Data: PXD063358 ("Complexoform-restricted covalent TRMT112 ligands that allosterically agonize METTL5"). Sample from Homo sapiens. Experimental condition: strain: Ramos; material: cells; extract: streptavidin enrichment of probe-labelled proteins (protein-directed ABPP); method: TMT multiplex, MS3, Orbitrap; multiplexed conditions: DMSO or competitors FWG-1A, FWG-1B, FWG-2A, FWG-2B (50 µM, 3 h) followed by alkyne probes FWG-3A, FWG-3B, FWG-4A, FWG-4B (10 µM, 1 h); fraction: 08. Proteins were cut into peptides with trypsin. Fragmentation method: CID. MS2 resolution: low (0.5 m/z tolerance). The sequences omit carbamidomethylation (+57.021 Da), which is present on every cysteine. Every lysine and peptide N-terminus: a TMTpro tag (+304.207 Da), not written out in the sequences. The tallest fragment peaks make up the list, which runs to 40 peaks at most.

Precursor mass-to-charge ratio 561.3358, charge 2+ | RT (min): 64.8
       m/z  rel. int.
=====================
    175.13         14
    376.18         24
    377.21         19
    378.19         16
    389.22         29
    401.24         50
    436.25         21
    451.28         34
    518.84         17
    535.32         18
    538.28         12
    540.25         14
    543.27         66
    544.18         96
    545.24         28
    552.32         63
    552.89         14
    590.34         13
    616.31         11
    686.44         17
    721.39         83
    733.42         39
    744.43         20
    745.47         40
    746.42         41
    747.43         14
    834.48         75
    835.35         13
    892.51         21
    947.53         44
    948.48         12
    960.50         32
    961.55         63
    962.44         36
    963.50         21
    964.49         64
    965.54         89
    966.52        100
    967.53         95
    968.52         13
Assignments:
y1+	175.13
y3+	401.24
y6+	686.44
b1+	436.25
b2+	535.32
b4+	721.39
b5+	834.48
b6+	947.53
precursor-H2O++	552.32
b5+ 13C	835.35
b6+ 13C	948.48
Leading candidate: MVGELLR (good)
Formula: C43[13C]7H89N11[15N]2O13S | Calculated monoisotopic mass: 1120.6599 Da | Precursor mass error: -2.5 ppm | Backbone bonds with an ion: 5 of 6 | Species: Homo sapiens | Neutral mass: 1120.657 Da